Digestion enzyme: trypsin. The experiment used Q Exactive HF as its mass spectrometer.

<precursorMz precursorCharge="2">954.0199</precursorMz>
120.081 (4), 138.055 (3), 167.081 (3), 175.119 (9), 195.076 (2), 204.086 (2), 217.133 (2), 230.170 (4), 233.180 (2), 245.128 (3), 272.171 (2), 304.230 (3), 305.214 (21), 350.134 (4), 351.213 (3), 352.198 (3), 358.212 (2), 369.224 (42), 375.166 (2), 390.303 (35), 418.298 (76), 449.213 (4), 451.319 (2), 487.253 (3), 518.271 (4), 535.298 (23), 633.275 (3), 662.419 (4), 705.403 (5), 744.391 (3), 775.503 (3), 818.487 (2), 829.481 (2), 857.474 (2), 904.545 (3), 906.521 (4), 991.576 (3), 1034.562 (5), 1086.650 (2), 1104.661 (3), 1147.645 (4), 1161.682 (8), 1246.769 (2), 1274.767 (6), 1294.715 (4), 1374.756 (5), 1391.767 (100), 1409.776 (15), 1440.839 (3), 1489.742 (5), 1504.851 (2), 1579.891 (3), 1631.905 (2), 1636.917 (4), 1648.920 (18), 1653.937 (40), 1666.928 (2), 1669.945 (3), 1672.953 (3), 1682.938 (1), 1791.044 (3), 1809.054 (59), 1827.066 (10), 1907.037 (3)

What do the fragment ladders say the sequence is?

Precursor m/z = 954.0199, charge = 2+, neutral mass = 1906.025 Da.

In the y series, reading runs from the C-terminus and begins at water plus a proton (19.018):
y1 175.119: +156.101 = R
y2 272.171: +97.052 = P
y3 369.224: +97.053 = P
y? 633.275: +264.051 = a gap, left open
y? 1489.742: +856.467 = a gap, left open
Intact peptide (MH+) less the final y ion: 417.29 = L/I with the terminal +304.21

b ions read from the N-terminal end; the starting point is a proton (1.007):
b1 418.298: +417.291 = L/I with the terminal +304.21
b3 662.419: +244.121 = a gap consistent with F + P, or L/I + M
b4 775.503: +113.084 = L/I
b5 904.545: +129.042 = E
b6 991.576: +87.031 = S
b7 1104.661: +113.085 = L/I
b8 1161.682: +57.021 = G
b9 1274.767: +113.085 = L/I

Together the steps give [+304.2071]-L(244.121 Da)LESLGL(264.051 Da)PPR, with each open stretch written as its mass. I and L are not distinguished.

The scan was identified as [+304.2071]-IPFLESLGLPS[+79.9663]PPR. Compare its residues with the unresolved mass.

PF accounts for the 244.121 gap (calc. 244.121).
PS[+79.9663] accounts for the 264.051 gap (calc. 264.051).
Its calculated mass is 1906.029 Da, and the precursor gives 1906.025.

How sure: near certain, 99%
Peak labels: y1+ = 175.119; y2+ = 272.171; y3+ = 369.224; y5+ = 633.275; y13+ = 1489.742; b1+ = 418.298; b3+ = 662.419; b4+ = 775.503; b5+ = 904.545; b6+ = 991.576; b7+ = 1104.661; b8+ = 1161.682; b9+ = 1274.767; y3-H2O+ = 351.213; y3-NH3+ = 352.198; y5-H3PO4+ = 535.298; y7-H3PO4+ = 705.403; y8-H3PO4+ = 818.487; y10-H3PO4+ = 1034.562; y11-H3PO4+ = 1147.645; y12-H3PO4+ = 1294.715; y13-H3PO4+ = 1391.767; b7-H2O+ = 1086.650; b11-H3PO4+ = 1440.839; a1+ = 390.303; a9+ = 1246.769; precursor+ = 1907.037; int(PF-CO) = 217.133; int(PF) = 245.128; int(PFL) = 358.212; int(PFLE) = 487.253; imm F = 120.081; tag ion = 305.214